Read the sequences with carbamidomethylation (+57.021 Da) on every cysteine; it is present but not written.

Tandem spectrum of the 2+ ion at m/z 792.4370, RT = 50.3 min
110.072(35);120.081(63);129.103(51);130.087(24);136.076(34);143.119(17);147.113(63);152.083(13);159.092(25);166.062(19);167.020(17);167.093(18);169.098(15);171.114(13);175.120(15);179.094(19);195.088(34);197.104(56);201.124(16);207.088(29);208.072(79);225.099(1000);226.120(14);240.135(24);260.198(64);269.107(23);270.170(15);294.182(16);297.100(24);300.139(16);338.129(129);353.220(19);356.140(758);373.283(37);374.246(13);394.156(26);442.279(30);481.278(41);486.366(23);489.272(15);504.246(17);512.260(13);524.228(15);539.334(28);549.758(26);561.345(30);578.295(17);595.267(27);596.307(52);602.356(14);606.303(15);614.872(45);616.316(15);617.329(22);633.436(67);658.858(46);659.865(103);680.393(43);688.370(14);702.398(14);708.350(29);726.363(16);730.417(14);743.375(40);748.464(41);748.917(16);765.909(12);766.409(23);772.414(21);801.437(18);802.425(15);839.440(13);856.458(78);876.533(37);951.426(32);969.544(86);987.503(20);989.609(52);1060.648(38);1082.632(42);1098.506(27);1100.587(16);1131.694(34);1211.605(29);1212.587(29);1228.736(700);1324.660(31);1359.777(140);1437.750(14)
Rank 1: SHMPAALQDFLLLK
How sure: 0.99
PTMs: none | Elemental formula: C73H118N18O19S | Precursor mass error: +3.4 ppm | Intensity explained: 76% | Cleavages seen: 13 of 13 | Protein: Dehydrogenase/reductase SDR family member 9 (DHRS9, Q9BPW9) | Position in protein: 295-308 | Residues whose order the peaks leave open: none
Peak labels:
immonium H	110.072
immonium F	120.081
y_1-H2O	129.103
y_1-NH3	130.087
y_1	147.113
internal-PA	169.098
a_2	197.104
b_2-H2O	207.088
b_2	225.099
internal-PAA	240.135
y_2	260.198
internal-HM	269.107
internal-MPA	300.139
b_3-H2O	338.129
internal-PAAL	353.220
b_3	356.140
y_3	373.283
internal-FLL	374.246
internal-PAALQ	481.278
y_4	486.366
internal-DFLL	489.272
internal-LQDF	504.246
b_5	524.228
b_10++	549.758
b_6	595.267
internal-PAALQD	596.307
b_11++	606.303
y_11++	614.872
y_5	633.436
y_12++	680.393
b_7	708.350
y_6	748.464
y_13++	748.917
y_7	876.533
y_8	989.609
y_9	1060.648
b_10	1098.506
y_10	1131.694
b_11	1211.605
y_11	1228.736
y_12	1359.777
b_13	1437.750

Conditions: The sample was sourced from Homo sapiens. MS/MS fragmentation: HCD.